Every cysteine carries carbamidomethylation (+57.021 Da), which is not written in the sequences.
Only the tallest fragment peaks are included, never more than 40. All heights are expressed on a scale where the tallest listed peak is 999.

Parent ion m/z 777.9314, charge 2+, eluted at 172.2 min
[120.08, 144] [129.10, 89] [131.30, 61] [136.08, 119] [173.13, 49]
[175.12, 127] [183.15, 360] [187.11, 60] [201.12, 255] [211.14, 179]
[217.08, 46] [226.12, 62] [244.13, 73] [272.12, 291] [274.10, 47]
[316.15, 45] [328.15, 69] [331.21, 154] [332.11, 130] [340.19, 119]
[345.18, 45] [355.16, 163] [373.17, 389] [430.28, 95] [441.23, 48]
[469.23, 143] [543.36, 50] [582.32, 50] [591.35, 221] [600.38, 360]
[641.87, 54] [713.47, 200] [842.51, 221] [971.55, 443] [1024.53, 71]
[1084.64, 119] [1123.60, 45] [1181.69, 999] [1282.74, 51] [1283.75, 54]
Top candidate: GDTTPIQEIGIVGVR (prob. 99%)
Mods: none; Monoisotopic mass: 1553.8413 Da; Precursor error: +4.5 ppm; Bonds covered: 8 of 14; Precursor neutral mass: 1553.848 Da; Residues the ladder does not order: G1-T3, T4-Q7, G13-V14
What each peak is:
- 175.12: y_1+
- 274.10: b_3+
- 331.21: y_3+
- 430.28: y_4+
- 543.36: y_5+
- 600.38: y_6+
- 713.47: y_7+
- 842.51: y_8+

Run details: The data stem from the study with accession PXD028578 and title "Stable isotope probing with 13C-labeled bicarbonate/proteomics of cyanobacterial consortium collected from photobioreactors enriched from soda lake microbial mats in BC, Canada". Cell pellets lysed in SDT buffer with bead beating and heating; FASP tryptic digestion; nanoLC on 50 cm PepMap C18 column, 260 min gradient, Q Exactive Plus Orbitrap; 13C/12C of peptides by Calis-p. Conditions of this sample: organism: cyanobacterial consortium (Candidatus Phormidium alkaliphilum with heterotrophic bacteria); material: cell pellet; treatment: 13C-bicarbonate (2% 13C); setting: stirred photobioreactor, 16:8 h light:dark. Digest: trypsin. Tandem mass spectra were obtained by HCD.